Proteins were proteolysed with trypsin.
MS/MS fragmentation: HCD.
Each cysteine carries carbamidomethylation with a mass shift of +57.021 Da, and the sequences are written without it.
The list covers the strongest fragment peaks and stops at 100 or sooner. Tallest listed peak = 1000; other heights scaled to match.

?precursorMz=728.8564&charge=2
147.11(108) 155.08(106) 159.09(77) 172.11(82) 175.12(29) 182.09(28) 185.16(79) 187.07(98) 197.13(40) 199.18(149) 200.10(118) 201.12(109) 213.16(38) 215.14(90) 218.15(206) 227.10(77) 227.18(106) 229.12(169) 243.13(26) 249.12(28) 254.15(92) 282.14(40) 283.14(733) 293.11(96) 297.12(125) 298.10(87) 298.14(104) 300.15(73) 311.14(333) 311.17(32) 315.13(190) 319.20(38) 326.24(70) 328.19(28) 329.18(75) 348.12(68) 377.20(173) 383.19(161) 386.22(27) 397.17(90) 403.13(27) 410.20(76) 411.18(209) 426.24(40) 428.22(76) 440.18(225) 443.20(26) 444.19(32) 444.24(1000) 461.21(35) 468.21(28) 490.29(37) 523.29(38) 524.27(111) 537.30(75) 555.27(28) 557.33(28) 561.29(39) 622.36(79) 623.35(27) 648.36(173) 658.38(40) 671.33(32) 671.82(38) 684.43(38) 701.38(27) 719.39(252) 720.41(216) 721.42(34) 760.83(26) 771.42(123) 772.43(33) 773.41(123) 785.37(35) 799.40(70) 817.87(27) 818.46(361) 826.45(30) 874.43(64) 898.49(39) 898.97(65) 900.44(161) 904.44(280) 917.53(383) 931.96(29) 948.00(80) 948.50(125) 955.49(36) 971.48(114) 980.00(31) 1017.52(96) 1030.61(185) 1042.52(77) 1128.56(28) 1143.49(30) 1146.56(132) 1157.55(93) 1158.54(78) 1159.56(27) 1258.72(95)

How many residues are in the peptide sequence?
Residue count: 12.

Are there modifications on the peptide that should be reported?
No, none.

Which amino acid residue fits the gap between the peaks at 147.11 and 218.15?
The residue mass of alanine (A) is 71.04, which matches the gap of 71.04.

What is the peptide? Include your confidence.
FYEIMDTIPEAK 99%

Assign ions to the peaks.
y1 147.11, y2-NH3 201.12, y2 218.15, a2 283.14, int PEA 298.14, b2 311.14, y3-H2O 329.18, int MDT 348.12, y4-H2O 426.24, b3 440.18, y4 444.24, int IMDT 461.21, y5 557.33, y6 658.38, y7 773.41, y8 904.44, y9 1017.52, y10-H2O 1128.56, y10 1146.56
Looks chimeric with: QADLLVVAGTITEK [z=2] - b2 200.10, b3 315.13, y3 377.20, b4 428.22, y6 648.36, y7 719.39, y8 818.46, y9 917.53, y10 1030.61, y12 1258.72